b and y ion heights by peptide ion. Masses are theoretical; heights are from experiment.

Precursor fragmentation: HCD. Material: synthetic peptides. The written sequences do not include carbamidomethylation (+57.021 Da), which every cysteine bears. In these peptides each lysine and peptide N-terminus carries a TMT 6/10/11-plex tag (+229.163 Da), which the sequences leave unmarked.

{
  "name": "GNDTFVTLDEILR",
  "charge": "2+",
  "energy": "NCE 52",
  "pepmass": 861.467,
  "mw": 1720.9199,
  "mz": [175.119, 287.192, 288.203, 401.235, 401.287, 516.262, 530.330, 617.309, 645.357, 718.375, 758.441, 764.378, 863.446, 964.494],
  "intensity": [82, 17, 12, 17, 11, 100, 21, 49, 2, 3, 1, 34, 7, 2],
  "annotation": ["y1+", "b1+", "y2+", "b2+", "y3+", "b3+", "y4+", "b4+", "y5+", "y12++", "y6+", "b5+", "b6+", "b7+"]
}

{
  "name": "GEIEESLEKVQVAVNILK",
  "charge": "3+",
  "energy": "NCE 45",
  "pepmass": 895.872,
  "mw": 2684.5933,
  "mz": [287.192, 376.276, 416.234, 489.360, 529.318, 602.444, 658.361, 716.487, 737.414, 786.948, 787.404, 815.555, 850.977, 874.436, 886.592, 900.511, 936.030, 987.520, 1042.586, 1116.562],
  "intensity": [19, 100, 65, 53, 26, 12, 34, 23, 25, 23, 50, 10, 28, 40, 22, 16, 14, 21, 8, 32],
  "annotation": ["b1+", "y1+", "b2+", "y2+", "b3+", "y3+", "b4+", "y4+", "b9++", "b10++", "b5+", "y5+", "b11++", "b6+", "y6+", "b12++", "b13++", "b7+", "b15++", "b8+"]
}

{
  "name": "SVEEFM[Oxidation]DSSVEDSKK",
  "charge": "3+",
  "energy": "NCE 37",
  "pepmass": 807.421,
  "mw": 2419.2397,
  "mz": [317.202, 367.270, 376.276, 410.786, 416.271, 468.300, 532.821, 545.313, 582.355, 625.871, 669.387, 674.356, 726.901, 733.534, 800.419, 820.566, 821.424, 873.953, 935.593, 938.474, 968.460, 1002.995, 1022.993, 1083.487, 1163.704, 1250.736, 1337.768, 1452.795],
  "intensity": [30, 7, 28, 100, 20, 20, 15, 32, 14, 11, 56, 54, 11, 5, 2, 20, 28, 2, 10, 1, 2, 2, 3, 6, 6, 5, 6, 4],
  "annotation": ["b1+", "y2++", "y1+", "y3++", "b2+", "y4++", "y5++", "b3+", "y6++", "y7++", "y8++", "b4+", "y9++", "y2+", "y10++", "y3+", "b5+", "y11++", "y4+", "y12++", "b6+", "y13++", "b14++", "b7+", "y6+", "y7+", "y8+", "y9+"]
}

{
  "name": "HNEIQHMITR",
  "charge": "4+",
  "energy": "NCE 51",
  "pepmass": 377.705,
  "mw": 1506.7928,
  "mz": [175.119, 184.118, 241.140, 276.167, 305.661, 367.229, 389.251, 481.272, 520.291, 610.315],
  "intensity": [100, 30, 44, 33, 15, 100, 33, 48, 26, 33],
  "annotation": ["y1+", "b1++", "b2++", "y2+", "b3++", "b1+", "y3+", "b2+", "y4+", "b3+"]
}

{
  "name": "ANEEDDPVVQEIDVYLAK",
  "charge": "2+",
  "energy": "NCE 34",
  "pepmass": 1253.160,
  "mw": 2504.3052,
  "mz": [301.207, 376.276, 415.250, 447.313, 544.293, 560.397, 673.335, 723.460, 788.362, 822.529, 903.389, 937.556, 1000.442, 1050.640, 1099.510, 1179.682, 1198.579, 1307.741, 1326.637, 1406.809, 1602.930],
  "intensity": [15, 34, 9, 23, 11, 23, 12, 17, 38, 18, 100, 14, 7, 9, 24, 4, 15, 7, 3, 3, 14],
  "annotation": ["b1+", "y1+", "b2+", "y2+", "b3+", "y3+", "b4+", "y4+", "b5+", "y5+", "b6+", "y6+", "b7+", "y7+", "b8+", "y8+", "b9+", "y9+", "b10+", "y10+", "y12+"]
}